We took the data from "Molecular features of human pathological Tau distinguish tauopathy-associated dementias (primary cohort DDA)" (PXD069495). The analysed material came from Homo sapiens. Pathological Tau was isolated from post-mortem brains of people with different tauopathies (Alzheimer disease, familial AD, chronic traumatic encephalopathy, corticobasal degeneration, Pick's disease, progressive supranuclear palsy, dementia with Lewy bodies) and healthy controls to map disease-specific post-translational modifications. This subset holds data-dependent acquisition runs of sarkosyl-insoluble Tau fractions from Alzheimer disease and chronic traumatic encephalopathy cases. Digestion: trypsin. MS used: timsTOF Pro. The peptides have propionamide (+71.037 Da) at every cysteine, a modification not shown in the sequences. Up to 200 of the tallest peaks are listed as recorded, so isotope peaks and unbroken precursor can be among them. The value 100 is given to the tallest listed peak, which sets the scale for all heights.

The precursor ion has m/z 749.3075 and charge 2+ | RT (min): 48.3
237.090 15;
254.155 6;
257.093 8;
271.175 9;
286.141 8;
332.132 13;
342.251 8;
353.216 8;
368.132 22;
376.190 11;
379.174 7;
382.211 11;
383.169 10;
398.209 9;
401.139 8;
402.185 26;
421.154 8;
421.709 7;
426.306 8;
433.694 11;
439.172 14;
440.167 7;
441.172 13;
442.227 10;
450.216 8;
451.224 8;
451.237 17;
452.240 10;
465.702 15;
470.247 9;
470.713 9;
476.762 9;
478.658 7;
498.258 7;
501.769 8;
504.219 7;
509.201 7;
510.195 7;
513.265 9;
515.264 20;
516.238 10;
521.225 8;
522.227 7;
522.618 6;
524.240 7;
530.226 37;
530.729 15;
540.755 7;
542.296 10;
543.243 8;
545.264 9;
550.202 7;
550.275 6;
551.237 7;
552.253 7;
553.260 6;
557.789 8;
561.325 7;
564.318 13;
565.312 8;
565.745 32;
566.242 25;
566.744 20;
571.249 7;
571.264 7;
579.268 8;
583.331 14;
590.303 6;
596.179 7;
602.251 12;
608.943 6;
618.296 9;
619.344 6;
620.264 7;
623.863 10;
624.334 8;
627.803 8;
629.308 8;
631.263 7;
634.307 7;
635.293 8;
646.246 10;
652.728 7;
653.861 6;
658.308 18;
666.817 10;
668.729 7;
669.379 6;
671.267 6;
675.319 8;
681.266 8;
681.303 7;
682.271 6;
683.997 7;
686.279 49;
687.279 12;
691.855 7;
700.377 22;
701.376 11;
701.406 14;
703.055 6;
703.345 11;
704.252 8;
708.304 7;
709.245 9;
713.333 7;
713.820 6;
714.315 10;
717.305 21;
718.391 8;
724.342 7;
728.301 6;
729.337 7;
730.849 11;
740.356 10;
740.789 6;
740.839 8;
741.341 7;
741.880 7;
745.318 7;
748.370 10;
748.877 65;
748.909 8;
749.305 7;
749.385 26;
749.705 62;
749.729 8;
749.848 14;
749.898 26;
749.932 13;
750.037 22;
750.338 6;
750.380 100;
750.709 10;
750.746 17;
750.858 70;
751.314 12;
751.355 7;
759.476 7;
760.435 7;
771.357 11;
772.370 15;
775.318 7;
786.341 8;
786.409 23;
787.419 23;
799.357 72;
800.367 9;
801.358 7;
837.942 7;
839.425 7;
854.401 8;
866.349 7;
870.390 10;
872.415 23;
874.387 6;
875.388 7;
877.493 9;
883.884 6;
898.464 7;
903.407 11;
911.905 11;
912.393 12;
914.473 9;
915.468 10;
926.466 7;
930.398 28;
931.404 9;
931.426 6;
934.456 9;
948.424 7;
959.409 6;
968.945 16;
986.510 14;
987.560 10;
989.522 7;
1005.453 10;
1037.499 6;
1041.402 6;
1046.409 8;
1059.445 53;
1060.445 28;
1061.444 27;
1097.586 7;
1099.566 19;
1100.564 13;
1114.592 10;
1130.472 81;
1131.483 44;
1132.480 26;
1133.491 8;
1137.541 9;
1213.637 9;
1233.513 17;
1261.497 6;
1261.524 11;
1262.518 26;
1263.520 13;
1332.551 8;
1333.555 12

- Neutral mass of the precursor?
  The expression (m/z − 1.00728) × 2 evaluates to 1496.600 Da.

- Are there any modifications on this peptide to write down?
  Yes, it is modified: oxidation on M14.

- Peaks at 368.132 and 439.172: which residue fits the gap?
  Observed difference: 71.040. Matching residue: alanine (A). Residue mass: 71.037.

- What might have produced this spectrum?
  - ASSHSTDLMEAMAM[Oxidation] (prob. 95%)

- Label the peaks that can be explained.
  y2 = 237.090; y3 = 368.132; b4 = 383.169; y4 = 439.172; int(HSTD) = 441.172; b9^2 = 465.702; b10-H2O^2 = 521.225; b10^2 = 530.226; b10^2 M+1 = 530.729; y5-H2O = 550.202; b11^2 = 565.745; b11^2 M+1 = 566.242; b11^2 M+2 = 566.744; b6 = 571.249; b12^2 = 631.263; b7 = 686.279; b7 M+1 = 687.279; precursor-CH4SO^2 = 717.305; precursor-NH3^2 = 740.789; precursor^2 = 749.305; b8 = 799.357; b8 M+1 = 800.367; b9-H2O = 912.393; b9 = 930.398; b9 M+1 = 931.404; b10 = 1059.445; b10 M+1 = 1060.445; b10 M+2 = 1061.444; b11 = 1130.472; b11 M+1 = 1131.483; b11 M+2 = 1132.480; b11 M+3 = 1133.491; b12 = 1261.524; b13 = 1332.551; b13 M+1 = 1333.555